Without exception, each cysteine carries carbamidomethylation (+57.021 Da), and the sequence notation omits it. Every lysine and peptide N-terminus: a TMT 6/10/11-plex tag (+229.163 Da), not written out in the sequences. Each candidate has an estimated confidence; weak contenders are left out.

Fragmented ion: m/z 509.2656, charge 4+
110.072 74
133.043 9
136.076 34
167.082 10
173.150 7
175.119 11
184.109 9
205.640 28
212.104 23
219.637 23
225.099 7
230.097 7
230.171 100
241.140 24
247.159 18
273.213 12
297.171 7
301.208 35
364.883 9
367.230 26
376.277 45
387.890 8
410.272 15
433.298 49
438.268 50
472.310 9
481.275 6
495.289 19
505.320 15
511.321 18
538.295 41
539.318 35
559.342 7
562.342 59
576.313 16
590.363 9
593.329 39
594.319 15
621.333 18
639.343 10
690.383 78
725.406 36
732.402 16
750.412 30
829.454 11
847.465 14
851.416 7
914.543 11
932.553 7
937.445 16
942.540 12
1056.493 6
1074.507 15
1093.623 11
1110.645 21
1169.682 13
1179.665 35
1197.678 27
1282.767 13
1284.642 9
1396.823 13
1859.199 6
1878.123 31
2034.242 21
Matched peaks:
376.277: y1
433.298: y2
593.329: y3
297.171: y3²⁺
690.383: y4
937.445: y6
1074.507: y7
1284.642: y9
301.208: b1
438.268: b2
219.637: b2²⁺
539.318: b3
750.412: b5
847.465: b6
1056.493: y7-H2O
732.402: b5-H2O
829.454: b6-H2O
942.540: b7-H2O
273.213: a1
410.272: a2
511.321: a3
184.109: int. PN-CO
212.104: int. PN
225.099: int. HS
110.072: H immonium
133.043: C(cam) immonium
230.171: tag ion
Match: AHTPNPLHSCPCGK (0.99)
Calculated monoisotopic mass: 2033.0341 Da
Precursor error: -0.4 ppm
Bonds covered: 11 of 13
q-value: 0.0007
Source protein: Zinc finger protein 574 (ZNF574, Q6ZN55)
Stretches of unproven order: P4-N5, S9-C10

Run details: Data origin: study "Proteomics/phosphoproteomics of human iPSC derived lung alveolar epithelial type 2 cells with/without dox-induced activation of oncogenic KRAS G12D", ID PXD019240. Species: Homo sapiens. Sample details: strain: iPSC line with NKX2-1 GFP and SFTPC tdTomato reporters; material: iPSC-derived alveolar epithelial type 2 cells; genotype: doxycycline-inducible KRAS G12D in AAVS1; extract: whole proteome; tmt mix: doxycycline vs vehicle. Protease used: trypsin. For these measurements the instrument was Q Exactive HF-X. Fragment peaks have been charge-reduced to 1+ wherever their charge could be determined.